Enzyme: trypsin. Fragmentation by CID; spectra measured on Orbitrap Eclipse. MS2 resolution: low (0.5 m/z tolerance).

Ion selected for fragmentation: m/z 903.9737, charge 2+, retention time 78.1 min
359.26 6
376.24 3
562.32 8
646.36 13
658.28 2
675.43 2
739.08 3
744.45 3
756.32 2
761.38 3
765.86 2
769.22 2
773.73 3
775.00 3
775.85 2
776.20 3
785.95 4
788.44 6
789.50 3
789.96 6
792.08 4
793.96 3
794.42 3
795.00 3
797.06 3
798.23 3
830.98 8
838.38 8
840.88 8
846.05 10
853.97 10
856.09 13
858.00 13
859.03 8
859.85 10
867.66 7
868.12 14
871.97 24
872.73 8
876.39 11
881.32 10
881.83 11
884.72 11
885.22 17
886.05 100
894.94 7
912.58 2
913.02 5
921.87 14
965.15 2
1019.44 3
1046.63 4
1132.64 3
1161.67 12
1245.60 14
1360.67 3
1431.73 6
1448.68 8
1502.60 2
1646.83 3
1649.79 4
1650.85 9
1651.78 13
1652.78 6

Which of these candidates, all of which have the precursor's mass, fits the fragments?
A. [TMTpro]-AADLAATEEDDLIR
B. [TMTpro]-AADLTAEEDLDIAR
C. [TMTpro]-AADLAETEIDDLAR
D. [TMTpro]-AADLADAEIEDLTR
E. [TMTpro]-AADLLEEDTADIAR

E, namely [TMTpro]-AADLLEEDTADIAR. Matches (b and y ions) = 7 for A, 11 for B, 10 for C, 7 for D and 15 for E.

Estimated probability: 99%
Fragment annotation: y11+ 1245.60 | y6+ 646.36 | b8+ 1161.67 | b3+ 562.32 | b11+ 1448.68 | precursor-H2O++ 894.94 | y3+ 359.26 | b5+ 788.44 | y13+ 1431.73 | b7+ 1046.63 | y7-NH3+ 744.45 | y12+ 1360.67 | y9+ 1019.44 | y10+ 1132.64 | b5+ isotope 789.50 | y7+ 761.38 | b1+ 376.24 | b4+ 675.43